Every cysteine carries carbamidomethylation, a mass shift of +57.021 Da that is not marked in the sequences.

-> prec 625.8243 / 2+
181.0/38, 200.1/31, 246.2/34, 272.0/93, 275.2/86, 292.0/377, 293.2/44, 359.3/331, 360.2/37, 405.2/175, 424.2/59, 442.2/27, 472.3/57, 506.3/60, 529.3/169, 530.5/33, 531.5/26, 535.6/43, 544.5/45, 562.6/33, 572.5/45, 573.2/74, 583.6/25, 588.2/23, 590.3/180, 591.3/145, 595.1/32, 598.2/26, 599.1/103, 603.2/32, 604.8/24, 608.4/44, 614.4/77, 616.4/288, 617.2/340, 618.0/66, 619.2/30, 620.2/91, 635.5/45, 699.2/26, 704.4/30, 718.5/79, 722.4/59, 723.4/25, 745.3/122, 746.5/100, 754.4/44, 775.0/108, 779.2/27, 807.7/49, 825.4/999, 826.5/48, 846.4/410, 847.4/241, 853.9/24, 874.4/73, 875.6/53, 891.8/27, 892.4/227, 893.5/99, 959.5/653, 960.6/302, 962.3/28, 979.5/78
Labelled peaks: y2 = 272.0, b2-NH3 = 275.2, b2 = 292.0, y3 = 359.3, y3 13C = 360.2, b3 = 405.2, y4 = 472.3, b4 = 506.3, y5 = 529.3, y5 13C = 530.5, y6 = 616.4, b6-H2O = 704.4, b6 = 722.4, b6 13C = 723.4, y7 = 745.3, y8 = 846.4, y8 13C = 847.4, b8-H2O = 874.4, b8 = 892.4, b8 13C = 893.5, y9 = 959.5, y9 13C = 960.6, b9 = 979.5
Putative peptide: YQITESGISPR
Confidence in the match: 0.99
Other candidates: n/a
Modifications: none
Molecular formula: C54H87N15O19
Calculated monoisotopic mass: 1249.6303 Da
Precursor error: +3.0 ppm
Matched intensity: 54%
Residues whose order the peaks leave open: Y1-Q2, P10-R11

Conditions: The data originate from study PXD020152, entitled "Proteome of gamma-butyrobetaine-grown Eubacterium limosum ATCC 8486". Species sampled: Eubacterium limosum. Digest: trypsin. Mass spectrometer used: Orbitrap Fusion. Low-resolution MS/MS; allow 0.5 m/z on fragment masses.